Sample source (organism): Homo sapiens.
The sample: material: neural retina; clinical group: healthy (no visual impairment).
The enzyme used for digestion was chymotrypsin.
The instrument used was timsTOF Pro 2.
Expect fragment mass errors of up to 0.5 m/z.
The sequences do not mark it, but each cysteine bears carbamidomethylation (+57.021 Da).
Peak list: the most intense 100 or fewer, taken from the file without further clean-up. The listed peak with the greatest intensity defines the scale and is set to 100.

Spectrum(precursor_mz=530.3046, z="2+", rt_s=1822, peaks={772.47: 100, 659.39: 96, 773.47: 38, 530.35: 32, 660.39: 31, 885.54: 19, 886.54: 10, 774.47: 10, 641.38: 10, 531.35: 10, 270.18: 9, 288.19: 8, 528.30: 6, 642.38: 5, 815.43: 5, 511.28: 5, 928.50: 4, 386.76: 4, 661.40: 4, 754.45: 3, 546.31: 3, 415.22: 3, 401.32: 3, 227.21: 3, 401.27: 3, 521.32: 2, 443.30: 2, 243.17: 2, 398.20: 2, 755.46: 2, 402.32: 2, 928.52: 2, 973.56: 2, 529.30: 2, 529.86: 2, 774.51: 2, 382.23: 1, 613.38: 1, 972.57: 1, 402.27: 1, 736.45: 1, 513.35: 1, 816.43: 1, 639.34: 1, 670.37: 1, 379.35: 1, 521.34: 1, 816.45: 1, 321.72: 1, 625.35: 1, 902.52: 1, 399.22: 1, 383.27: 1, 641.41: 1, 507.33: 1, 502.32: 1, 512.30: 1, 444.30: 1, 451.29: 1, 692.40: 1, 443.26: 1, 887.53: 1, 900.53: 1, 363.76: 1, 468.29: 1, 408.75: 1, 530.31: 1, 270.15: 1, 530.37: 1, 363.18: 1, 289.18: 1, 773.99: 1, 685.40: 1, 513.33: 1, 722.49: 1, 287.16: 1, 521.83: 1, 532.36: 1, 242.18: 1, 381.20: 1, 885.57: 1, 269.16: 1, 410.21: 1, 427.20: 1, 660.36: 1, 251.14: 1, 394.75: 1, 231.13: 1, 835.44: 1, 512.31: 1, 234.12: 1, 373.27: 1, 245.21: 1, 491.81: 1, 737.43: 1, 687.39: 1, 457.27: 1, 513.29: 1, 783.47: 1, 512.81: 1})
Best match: SSILEERIL
Match confidence: almost certain
Elemental formula: C46H82N12O16
Theoretical neutral mass: 1058.5972 Da
Precursor error: -2.4 ppm
Share of listed intensity explained: 61%
Bonds covered: 5 of 8
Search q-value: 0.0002
Protein: ATP synthase F(1) complex subunit alpha, mitochondrial (ATP5F1A, P25705)
Location: 52-60
Organism: Homo sapiens
Order not fixed by the main ion series: E5-R7
Assignments: 659.39 = y(5) | 772.47 = y(6) | 386.76 = y(6)++ | 885.54 = y(7) | 443.30 = y(7)++ | 288.19 = b(3) | 815.43 = b(7) | 928.50 = b(8) | 227.21 = y(2)-H2O | 754.45 = y(6)-H2O | 270.18 = b(3)-H2O | 641.38 = b(6)-H2O or y(5)-H2O | 521.32 = p-H2O++ | 660.36 = y(5) M+1 | 773.47 = y(6) M+1 | 816.43 = b(7) M+1